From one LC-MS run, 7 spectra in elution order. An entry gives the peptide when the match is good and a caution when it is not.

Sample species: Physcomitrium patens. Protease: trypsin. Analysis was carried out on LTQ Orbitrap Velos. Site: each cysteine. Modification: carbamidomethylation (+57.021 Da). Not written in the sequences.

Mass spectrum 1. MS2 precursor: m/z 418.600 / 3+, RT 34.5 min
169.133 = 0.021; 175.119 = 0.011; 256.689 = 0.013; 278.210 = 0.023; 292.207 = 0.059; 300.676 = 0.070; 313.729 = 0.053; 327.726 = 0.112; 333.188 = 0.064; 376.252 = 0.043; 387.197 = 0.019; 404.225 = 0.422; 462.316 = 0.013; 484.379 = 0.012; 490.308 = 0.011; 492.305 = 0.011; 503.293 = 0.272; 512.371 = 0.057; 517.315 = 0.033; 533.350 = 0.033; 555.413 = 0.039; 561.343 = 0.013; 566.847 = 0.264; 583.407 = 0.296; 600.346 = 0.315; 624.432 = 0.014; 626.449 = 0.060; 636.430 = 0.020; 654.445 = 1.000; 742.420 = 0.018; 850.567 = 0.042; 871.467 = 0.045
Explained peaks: none made
Call: unassigned

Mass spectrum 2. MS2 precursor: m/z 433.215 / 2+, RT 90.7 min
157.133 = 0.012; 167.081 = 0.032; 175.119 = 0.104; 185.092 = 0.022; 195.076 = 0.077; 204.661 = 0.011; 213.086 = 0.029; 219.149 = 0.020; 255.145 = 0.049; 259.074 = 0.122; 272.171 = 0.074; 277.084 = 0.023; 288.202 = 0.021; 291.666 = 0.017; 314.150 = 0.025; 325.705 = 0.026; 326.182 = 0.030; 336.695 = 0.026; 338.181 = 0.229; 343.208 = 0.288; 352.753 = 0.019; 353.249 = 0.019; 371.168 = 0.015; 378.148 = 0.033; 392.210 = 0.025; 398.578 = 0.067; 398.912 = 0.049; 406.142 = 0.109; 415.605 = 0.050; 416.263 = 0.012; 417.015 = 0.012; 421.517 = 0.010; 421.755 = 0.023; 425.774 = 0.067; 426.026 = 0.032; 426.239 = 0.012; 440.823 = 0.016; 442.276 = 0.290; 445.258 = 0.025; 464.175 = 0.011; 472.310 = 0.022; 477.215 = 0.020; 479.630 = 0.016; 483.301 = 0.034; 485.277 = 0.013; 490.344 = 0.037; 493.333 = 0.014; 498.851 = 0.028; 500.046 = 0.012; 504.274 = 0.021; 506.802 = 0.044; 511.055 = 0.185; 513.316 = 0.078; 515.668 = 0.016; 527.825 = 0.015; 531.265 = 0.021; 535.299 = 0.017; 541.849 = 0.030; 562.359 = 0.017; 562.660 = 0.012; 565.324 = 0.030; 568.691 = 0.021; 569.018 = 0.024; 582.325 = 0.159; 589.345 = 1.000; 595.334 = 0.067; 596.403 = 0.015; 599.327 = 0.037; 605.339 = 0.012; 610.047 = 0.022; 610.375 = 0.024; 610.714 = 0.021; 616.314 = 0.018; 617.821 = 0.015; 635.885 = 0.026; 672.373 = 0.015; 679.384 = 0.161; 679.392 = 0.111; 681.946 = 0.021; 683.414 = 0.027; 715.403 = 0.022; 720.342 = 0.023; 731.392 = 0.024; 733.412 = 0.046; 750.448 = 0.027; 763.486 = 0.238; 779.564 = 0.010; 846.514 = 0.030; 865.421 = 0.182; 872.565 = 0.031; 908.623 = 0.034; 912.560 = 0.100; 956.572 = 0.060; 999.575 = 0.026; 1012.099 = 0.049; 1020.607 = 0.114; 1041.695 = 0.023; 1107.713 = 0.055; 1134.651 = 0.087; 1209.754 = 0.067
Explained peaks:
| m/z | ion |
|---|---|
| 175.12 | y1 +R |
| 272.17 | y2 +P |
| 343.21 | y3 +A |
| 442.28 | y4 +V |
| 589.35 | y5 +F |
| 277.08 | b2 +EM[Oxidation] |
| 255.15 | y2-NH3 |
| 326.18 | y3-NH3 |
| 213.09 | b2-CH4SO |
| 259.07 | b2-H2O |
| 406.14 | b3-H2O |
| 865.42 | precursor |
Call: EM[Oxidation]FVAPR
Probability: 0.90
PTMs: oxidation on M2; Formula: C38H60N10O11S; Monoisotopic mass: 864.4164 Da; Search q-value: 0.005; Organism: Physcomitrium patens; Residues whose order the peaks leave open: E1-M2

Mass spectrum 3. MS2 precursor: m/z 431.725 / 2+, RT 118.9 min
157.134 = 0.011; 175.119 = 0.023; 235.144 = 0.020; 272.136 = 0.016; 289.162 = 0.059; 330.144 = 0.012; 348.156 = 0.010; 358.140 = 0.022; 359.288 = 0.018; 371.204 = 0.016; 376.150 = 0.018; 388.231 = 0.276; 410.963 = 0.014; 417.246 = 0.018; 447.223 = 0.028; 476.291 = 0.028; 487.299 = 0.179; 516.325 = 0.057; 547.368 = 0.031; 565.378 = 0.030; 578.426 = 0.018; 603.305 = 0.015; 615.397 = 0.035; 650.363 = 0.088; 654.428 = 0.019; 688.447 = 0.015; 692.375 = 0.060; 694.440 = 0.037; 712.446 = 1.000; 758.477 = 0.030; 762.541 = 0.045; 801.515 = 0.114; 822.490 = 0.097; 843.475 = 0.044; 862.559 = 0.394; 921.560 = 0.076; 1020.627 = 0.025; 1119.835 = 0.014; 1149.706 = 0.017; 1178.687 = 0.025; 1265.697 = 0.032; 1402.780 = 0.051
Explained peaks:
| m/z | ion |
|---|---|
| 175.12 | y1 +R |
| 289.16 | y2 +N |
| 388.23 | y3 +V |
| 487.30 | y4 +V |
| 650.36 | y5 +Y |
| 376.15 | b3 +[Gln->pyro-Glu]-QTY |
| 272.14 | y2-NH3 |
| 371.20 | y3-NH3 |
| 358.14 | b3-H2O |
| 348.16 | a3 |
Call: [Gln->pyro-Glu]-QTYVVNR
Probability: 0.95
PTMs: cyclisation to pyroglutamate on the N-terminus; Formula: C38H59N11O12; Monoisotopic mass: 861.4345 Da; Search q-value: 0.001; Organism: Physcomitrium patens; Residues whose order the peaks leave open: Q1-T2

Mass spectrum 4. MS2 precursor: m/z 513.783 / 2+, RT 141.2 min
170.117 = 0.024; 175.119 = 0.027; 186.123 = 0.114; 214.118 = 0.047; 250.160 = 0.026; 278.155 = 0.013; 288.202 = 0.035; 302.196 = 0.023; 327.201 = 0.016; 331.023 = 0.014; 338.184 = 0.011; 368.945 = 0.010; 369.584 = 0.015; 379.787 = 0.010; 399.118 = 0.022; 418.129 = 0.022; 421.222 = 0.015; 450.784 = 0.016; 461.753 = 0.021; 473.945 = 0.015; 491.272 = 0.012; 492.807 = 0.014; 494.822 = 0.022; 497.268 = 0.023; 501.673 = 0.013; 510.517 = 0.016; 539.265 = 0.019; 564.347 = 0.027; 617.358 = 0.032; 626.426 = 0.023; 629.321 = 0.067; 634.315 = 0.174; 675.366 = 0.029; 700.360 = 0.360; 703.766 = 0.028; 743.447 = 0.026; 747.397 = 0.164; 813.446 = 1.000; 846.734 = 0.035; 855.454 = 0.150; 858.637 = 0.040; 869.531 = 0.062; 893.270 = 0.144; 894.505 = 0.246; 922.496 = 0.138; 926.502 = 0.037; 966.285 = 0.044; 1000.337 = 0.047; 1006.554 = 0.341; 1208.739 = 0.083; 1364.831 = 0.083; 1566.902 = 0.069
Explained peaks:
| m/z | ion |
|---|---|
| 175.12 | y1 +R |
| 288.20 | y2 +L |
| 629.32 | y5 +DPE |
| 700.36 | y6 +A |
| 813.45 | y7 +L |
| 214.12 | b2 +NV |
| 327.20 | b3 +L |
| 497.27 | y4-NH3 |
| 894.51 | y8-H2O |
| 186.12 | a2 |
Call: NVLADPELR
Probability: 0.75
Next best: none of these (prob. 0.25)

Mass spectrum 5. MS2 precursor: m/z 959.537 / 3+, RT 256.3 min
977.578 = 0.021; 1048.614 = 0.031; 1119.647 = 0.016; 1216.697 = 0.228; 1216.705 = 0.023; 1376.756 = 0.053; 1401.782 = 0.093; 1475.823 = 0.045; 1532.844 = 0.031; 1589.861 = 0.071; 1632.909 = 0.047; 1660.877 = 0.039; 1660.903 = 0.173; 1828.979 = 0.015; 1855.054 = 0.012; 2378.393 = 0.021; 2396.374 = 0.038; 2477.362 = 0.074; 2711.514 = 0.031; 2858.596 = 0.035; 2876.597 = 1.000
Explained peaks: none made
Call: none found

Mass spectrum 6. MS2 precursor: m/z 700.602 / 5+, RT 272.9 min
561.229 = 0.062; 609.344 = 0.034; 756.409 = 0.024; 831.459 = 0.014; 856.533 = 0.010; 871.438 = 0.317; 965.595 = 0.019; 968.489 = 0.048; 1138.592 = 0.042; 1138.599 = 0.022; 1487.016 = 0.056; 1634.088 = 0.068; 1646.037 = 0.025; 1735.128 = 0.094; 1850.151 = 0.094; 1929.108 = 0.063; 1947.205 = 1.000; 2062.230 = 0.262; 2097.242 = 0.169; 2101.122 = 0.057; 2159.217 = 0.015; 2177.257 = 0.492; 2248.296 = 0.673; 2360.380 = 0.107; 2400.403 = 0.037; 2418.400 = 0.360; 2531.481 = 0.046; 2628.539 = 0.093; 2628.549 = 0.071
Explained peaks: none made
Call: unassigned

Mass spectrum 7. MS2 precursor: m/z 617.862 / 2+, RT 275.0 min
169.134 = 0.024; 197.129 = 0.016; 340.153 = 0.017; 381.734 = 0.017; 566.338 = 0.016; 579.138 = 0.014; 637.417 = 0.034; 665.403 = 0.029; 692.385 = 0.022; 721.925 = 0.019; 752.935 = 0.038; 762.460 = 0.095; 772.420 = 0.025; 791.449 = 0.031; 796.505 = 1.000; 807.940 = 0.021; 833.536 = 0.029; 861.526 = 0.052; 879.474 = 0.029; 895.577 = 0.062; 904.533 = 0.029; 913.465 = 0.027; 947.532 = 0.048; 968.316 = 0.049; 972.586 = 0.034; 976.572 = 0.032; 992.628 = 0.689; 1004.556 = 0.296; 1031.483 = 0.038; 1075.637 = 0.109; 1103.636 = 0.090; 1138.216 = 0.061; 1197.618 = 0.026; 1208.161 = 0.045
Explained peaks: none made
Call: unknown